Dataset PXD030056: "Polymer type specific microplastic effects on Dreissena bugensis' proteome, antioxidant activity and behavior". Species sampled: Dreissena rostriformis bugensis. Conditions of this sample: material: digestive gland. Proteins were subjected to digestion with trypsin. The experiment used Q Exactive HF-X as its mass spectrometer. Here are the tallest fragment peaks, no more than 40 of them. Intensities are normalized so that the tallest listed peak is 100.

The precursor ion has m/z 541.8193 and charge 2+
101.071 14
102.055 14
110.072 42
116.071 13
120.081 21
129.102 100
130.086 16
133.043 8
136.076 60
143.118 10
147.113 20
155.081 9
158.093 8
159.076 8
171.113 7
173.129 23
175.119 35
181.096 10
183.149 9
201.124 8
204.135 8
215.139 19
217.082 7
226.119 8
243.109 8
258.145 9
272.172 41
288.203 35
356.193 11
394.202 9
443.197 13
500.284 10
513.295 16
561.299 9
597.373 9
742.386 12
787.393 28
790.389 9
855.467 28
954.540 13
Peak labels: 175.119 is y1+ +R | 288.203 is y2+ +L | 500.284 is y4+ +PD | 742.386 is y6+ +NQ | 855.467 is y7+ +L | 954.540 is y8+ +V | 158.093 is y1-NH3+ | 101.071 is imm. Q
Best hit: KVLNQPDLR
How sure: confident, 99%
Molecular formula: C47H83N15O14 | Calculated monoisotopic mass: 1081.6244 Da | Mass error: -0.3 ppm | Intensity explained: 21% | Cleavage: one end was not made by the enzyme